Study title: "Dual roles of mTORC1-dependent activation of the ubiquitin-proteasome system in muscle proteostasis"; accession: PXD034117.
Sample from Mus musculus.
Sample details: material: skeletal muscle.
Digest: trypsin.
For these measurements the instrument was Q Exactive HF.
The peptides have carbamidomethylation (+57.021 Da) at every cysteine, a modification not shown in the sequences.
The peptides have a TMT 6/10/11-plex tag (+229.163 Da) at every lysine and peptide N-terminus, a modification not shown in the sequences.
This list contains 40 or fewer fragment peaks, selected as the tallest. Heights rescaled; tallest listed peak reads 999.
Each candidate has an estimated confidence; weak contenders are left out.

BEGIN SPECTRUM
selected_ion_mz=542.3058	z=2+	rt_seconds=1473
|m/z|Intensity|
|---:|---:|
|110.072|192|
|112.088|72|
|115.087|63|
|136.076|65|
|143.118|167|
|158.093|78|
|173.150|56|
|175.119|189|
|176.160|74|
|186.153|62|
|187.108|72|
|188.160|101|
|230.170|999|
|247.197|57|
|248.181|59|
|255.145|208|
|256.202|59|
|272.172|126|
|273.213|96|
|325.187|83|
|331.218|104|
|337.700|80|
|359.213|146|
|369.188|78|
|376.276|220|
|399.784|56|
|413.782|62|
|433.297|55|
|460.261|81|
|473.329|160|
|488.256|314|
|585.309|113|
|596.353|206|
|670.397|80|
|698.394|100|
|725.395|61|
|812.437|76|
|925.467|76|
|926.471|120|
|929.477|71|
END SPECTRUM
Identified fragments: 175.12 y1; 272.17 y2; 596.35 y5; 725.40 y6; 359.21 b1; 488.26 b2; 585.31 b3; 698.39 b4; 812.44 b5; 158.09 y1-NH3; 255.15 y2-NH3; 369.19 y3-NH3; 331.22 a1; 460.26 a2; 670.40 a4; 325.19 internal PLN; 112.09 immonium R-NH3; 230.17 tag ion
Peptide call: EEPLNPR
Probability correct: 99%
Molecular formula: C44[13C]4H79N12[15N]O15 | Theoretical neutral mass: 1082.5923 Da | Share of listed intensity explained: 61% | Bond coverage: 6 of 6 | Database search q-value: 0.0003 | Source protein: Phosphatidylinositol 3,4,5-trisphosphate 5-phosphatase 2 (Inppl1, Q6P549) | Location: 955-961 | Organism: Mus musculus | Observed mass: 1082.597 Da | Residues whose order the peaks leave open: none